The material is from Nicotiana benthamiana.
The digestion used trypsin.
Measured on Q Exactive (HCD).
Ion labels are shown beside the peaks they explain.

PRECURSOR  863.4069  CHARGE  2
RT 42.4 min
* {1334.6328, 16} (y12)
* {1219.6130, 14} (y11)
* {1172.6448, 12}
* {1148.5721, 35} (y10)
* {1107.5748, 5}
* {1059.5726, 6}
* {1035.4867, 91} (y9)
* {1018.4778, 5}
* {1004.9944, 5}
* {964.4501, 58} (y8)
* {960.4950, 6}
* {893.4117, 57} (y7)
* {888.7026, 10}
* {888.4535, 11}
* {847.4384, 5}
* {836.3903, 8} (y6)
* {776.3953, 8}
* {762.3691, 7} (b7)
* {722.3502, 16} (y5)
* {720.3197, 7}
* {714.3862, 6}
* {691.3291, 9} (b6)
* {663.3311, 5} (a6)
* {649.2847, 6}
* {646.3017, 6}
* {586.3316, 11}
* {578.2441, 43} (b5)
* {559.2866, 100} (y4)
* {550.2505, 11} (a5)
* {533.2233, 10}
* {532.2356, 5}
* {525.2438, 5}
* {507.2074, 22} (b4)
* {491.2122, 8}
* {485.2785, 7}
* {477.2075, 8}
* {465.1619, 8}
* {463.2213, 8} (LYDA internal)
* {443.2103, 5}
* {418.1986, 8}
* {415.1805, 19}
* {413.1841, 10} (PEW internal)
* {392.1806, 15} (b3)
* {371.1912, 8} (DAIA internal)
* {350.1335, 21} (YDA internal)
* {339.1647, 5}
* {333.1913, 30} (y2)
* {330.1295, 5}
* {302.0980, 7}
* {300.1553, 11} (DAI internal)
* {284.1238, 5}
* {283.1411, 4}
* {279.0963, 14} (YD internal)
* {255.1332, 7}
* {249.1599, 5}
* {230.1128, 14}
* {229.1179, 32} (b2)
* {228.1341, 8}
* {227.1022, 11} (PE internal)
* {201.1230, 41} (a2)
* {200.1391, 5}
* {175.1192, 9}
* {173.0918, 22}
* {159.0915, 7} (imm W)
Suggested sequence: DLYDAIAAGNYPEWK
ID confidence: 99%
Molecular formula: C80H112N18O25 | Error: -3.1 ppm | Intensity explained: 71% | Protein: Catalase (LOC104223749, A0A1U7WG18) | Measured neutral mass: 1724.799 Da | Order not fixed by the main ion series: D1-L2, P12-E13, W14-K15